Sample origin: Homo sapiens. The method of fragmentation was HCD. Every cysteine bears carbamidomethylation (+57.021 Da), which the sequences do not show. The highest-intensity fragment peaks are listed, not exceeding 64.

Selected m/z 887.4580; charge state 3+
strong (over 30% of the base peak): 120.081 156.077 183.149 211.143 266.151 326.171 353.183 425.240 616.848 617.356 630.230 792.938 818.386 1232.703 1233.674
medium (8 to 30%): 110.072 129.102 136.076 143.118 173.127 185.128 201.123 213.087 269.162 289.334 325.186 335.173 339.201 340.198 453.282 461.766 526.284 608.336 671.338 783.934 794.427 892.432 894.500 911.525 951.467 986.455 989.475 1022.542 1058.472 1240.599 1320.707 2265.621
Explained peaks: {"H immonium": 110.07, "Y immonium": 136.08, "y1": 156.08, "VT-CO internal": 173.13, "PL-CO internal": 183.15, "IA internal": 185.13, "VT internal": 201.12, "PL internal": 211.14, "b2": 213.09, "PPA internal": 266.15, "y2": 269.16, "b3": 326.17, "PLQ internal": 339.20, "y3": 340.20, "PPAS internal": 353.18, "b4": 425.24, "y4": 453.28, "b5": 526.28, "y11-NH3^2": 608.34, "y11^2": 616.85, "y11^2 isotope": 617.36, "b6-H2O": 671.34, "y15-H2O^2": 783.93, "y15^2": 792.94, "b7": 818.39, "y8": 894.50, "b10-H2O": 1058.47, "y11": 1232.70}
Potential peptides:
* DPLVTYEGSNPPASPLQDNLVIALH - 99%
Precursor error: +1.1 ppm
Share of listed intensity explained: 73%
Bonds covered: 12 of 24
Protein: Tyrosine-protein kinase Lck (LCK, P06239)
Residues: 46-70
Observed mass: 2659.352 Da
Order not fixed by the main ion series: D1-P2, Y6-E7, G8-N10, P11-S14, P15-Q17, D18-V21